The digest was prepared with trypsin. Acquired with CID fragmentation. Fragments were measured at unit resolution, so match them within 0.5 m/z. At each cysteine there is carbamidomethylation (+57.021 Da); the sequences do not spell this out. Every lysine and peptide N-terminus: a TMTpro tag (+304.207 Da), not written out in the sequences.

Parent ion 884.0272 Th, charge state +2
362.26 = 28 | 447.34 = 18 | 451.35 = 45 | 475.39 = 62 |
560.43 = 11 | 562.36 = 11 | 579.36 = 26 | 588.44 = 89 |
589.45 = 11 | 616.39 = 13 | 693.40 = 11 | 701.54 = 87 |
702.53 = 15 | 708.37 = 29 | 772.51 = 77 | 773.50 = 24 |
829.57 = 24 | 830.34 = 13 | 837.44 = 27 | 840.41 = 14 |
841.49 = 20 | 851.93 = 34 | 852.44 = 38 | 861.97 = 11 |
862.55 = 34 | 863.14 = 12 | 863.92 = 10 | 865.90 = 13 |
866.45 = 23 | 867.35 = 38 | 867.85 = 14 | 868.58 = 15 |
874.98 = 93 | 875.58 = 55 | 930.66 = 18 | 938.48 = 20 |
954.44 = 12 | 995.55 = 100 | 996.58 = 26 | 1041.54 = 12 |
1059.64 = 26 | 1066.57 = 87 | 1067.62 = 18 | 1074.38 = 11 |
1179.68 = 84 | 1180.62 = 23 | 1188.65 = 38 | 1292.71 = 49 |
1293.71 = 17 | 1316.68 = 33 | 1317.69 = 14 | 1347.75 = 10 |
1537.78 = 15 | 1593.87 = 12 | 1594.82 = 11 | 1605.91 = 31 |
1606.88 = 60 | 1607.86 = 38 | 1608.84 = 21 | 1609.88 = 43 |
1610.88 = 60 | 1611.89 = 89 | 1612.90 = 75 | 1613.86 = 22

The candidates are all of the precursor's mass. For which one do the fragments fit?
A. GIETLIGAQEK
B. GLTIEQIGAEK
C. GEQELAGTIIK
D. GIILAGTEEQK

GIILAGTEEQK, option D.

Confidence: 99%
Annotation: b1 (362.26), a2 (447.34), y1 (451.35), b2 (475.39), a3 (560.43), y2-NH3 (562.36), y2 (579.36), b3 (588.44), b3 iso1 (589.45), b4 (701.54), b4 iso1 (702.53), y3 (708.37), b5 (772.51), b5 iso1 (773.50), b6 (829.57), y4 (837.44), precursor-H2O++ (874.98), b7 (930.66), y5 (938.48), y6 (995.55), y6 iso1 (996.58), b8-H2O (1041.54), b8 (1059.64), y7 (1066.57), y7 iso1 (1067.62), y8 (1179.68), y8 iso1 (1180.62), b9 (1188.65), y9 (1292.71), y9 iso1 (1293.71), b10 (1316.68), b10 iso1 (1317.69)